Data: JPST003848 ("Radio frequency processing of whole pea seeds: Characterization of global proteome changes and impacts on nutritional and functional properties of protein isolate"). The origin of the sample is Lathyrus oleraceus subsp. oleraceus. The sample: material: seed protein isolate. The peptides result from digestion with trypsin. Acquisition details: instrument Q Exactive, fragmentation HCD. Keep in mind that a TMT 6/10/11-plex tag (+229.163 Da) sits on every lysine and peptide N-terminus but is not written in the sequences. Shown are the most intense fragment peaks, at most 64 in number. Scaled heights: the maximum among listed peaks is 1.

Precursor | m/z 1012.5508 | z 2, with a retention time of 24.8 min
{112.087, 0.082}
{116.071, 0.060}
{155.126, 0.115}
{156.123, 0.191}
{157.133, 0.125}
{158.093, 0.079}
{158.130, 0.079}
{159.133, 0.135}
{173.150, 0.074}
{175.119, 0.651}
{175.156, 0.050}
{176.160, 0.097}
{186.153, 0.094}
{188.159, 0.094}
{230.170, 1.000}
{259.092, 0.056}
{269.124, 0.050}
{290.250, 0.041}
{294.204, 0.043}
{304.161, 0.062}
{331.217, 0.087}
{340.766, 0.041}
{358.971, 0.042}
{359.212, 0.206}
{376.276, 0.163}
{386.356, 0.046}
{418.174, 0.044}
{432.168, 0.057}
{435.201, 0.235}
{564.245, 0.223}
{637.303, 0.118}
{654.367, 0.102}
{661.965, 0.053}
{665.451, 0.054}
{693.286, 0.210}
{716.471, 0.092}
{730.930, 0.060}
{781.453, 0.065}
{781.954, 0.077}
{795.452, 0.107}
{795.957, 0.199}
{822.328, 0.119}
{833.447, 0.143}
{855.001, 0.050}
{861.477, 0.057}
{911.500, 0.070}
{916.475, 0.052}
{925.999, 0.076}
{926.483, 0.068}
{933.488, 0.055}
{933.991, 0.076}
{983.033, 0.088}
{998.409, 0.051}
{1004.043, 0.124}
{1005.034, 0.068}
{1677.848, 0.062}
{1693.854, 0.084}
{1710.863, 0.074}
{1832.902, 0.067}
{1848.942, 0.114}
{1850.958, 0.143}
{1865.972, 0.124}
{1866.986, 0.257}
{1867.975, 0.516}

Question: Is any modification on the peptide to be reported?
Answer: None to report.

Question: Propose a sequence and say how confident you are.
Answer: EKKEEEEMER, high

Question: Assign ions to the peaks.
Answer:
mz,ion
175.119,y1
304.161,y2
435.201,y3
564.245,y4
693.286,y5
822.328,y6
833.447,y9^2
359.212,b1
716.471,b2
730.930,b6^2
795.452,b7^2
158.093,y1-NH3
418.174,y3-NH3
331.217,a1
1004.043,precursor-NH3^2
112.087,immonium R-NH3
230.170,cleaved tag
795.957,b7^2 13C

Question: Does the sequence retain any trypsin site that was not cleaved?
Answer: 2 missed, following K2 and K3.

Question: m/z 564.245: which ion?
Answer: m/z 564.245 represents y4, namely the last 4 residues (EMER), charge 1+.

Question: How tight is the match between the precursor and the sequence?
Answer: Calculation gives m/z 1012.5505, hence an error of +0.3 ppm.